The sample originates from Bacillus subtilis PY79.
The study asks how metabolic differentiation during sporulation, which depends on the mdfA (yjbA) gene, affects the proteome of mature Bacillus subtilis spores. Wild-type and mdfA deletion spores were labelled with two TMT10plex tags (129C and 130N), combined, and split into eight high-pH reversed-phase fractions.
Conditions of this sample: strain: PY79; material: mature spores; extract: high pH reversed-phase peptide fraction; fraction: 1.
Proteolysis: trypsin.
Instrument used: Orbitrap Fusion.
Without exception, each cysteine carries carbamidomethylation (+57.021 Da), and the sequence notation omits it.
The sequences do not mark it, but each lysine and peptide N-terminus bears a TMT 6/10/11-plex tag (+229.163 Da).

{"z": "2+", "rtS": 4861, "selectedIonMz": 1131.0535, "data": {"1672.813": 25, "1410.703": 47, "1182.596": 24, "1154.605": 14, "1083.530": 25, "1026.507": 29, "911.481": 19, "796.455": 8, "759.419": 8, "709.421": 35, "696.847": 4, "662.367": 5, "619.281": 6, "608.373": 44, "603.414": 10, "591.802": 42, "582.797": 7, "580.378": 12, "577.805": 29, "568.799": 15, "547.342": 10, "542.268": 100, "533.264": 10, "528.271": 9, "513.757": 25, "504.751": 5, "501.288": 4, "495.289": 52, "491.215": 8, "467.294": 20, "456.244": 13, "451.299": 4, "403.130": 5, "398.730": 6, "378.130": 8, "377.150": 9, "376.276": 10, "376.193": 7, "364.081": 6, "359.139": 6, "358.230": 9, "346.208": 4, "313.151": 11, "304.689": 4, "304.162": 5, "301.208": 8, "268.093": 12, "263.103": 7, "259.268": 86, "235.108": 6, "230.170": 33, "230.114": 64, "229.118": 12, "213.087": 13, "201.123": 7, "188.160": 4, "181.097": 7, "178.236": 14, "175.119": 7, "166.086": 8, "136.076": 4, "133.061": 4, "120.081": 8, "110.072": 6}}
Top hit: AGHITSDDGVLDFDIVM(+15.99)PN
Probability correct: 0.99
Precursor mass error: +1.8 ppm
Share of listed intensity explained: 69%
Backbone bonds with an ion: 15 of 18
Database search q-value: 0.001
Species: Bacillus subtilis
Peak identities: 133.061 is y1; 230.114 is y2; 377.150 is y3; 301.208 is b1; 358.230 is b2; 495.289 is b3; 608.373 is b4; 709.421 is b5; 796.455 is b6; 911.481 is b7; 1026.507 is b8; 1083.530 is b9; 542.268 is b9^2; 1182.596 is b10; 591.802 is b10^2; 1410.703 is b12; 1672.813 is b14; 213.087 is y2-NH3; 313.151 is y3-CH4SO; 359.139 is y3-H2O; 533.264 is b9-H2O^2; 582.797 is b10-H2O^2; 696.847 is b12-H2O^2; 467.294 is a3; 580.378 is a4; 1154.605 is a10; 201.123 is int. LD-CO; 229.118 is int. LD; 235.108 is int. DF-CO; 263.103 is int. DF; 378.130 is int. DFD; 491.215 is int. LDFD; 110.072 is imm(H); 120.081 is imm(F); 230.170 is whole tag